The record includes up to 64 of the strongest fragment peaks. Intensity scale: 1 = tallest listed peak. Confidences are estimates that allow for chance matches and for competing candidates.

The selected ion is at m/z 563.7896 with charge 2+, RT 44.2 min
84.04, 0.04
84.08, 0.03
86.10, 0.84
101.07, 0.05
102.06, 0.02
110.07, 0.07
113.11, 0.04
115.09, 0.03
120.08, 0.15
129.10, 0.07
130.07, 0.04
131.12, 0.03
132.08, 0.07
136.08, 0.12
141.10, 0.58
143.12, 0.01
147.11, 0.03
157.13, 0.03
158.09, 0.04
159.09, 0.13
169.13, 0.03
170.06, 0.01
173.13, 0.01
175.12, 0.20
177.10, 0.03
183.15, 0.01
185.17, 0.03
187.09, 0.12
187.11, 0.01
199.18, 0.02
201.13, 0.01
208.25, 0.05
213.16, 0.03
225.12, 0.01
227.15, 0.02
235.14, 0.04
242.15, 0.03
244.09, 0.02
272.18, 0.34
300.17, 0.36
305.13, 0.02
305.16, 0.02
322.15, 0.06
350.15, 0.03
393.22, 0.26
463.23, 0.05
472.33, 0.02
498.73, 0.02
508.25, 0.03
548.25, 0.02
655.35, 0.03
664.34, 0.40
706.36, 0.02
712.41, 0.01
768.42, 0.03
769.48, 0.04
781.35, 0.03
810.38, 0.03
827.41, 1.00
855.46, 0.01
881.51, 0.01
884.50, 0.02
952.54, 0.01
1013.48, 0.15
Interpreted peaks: 175.12 (y1); 393.22 (y3); 508.25 (y4); 664.34 (y6); 827.41 (y7); 1013.48 (y8); 300.17 (b2); 463.23 (b3); 158.09 (y1-NH3); 305.16 (y2-NH3); 548.25 (y5-NH3); 810.38 (y7-NH3); 498.73 (y8-NH3 2+); 272.18 (a2); 244.09 (int. GDA); 322.15 (int. WY-CO); 350.15 (int. WY); 86.10 (imm(L/I)); 120.08 (imm(F)); 136.08 (imm(Y)); 159.09 (imm(W))
Leading candidate: IWYVGDAFR
Conf.: 0.99
Modified residues: none | Calculated mass: 1125.5607 Da | Error: +3.5 ppm | Intensity explained: 69% | Observed mass: 1125.565 Da | Order not fixed by the main ion series: V4-G5, A7-F8

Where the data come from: Derived from Burkholderia sp. H5.7(2011). Sample details: strain: SRS-46; genome: SAMN08567954; material: cells; treatment: untreated (no uranium); dose: 0 µM uranium; time: 1 day; medium: 4 M medium with 0.04% yeast extract. Proteolytic enzyme: trypsin. The data come from Q Exactive.